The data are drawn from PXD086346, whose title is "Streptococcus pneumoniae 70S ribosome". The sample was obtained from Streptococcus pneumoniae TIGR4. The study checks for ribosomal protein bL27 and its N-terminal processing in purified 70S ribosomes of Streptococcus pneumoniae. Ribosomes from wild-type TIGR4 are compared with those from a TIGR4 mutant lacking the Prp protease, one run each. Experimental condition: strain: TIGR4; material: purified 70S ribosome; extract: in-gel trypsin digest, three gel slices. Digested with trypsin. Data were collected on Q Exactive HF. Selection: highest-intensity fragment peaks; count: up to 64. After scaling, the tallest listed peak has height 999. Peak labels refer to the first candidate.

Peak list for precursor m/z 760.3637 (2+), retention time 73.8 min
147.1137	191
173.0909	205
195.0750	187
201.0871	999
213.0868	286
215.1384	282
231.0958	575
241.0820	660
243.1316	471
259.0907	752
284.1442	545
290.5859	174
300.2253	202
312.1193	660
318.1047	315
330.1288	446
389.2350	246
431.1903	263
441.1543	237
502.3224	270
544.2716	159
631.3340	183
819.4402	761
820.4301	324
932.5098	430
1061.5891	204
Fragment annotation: internal-EA 201.0871, y7+ 819.4402, b2+ 259.0907, b2-H2O+ 241.0820, b3-H2O+ 312.1193, a2+ 231.0958, internal-EL 243.1316, b3+ 330.1288, y8+ 932.5098, internal-EL-CO 215.1384, y4+ 502.3224, y3+ 389.2350, b4-H2O+ 441.1543, internal-EA-CO 173.0909, y1+ 147.1137
Candidates:
#1 EEAEELGMELLEK - 99%
Elemental formula: C64H106N14O26S
Error: +0.3 ppm
Share of listed intensity explained: 72%
Bonds covered: 7 of 12
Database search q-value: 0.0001
Stretches of unproven order: G7-E9, L11-E12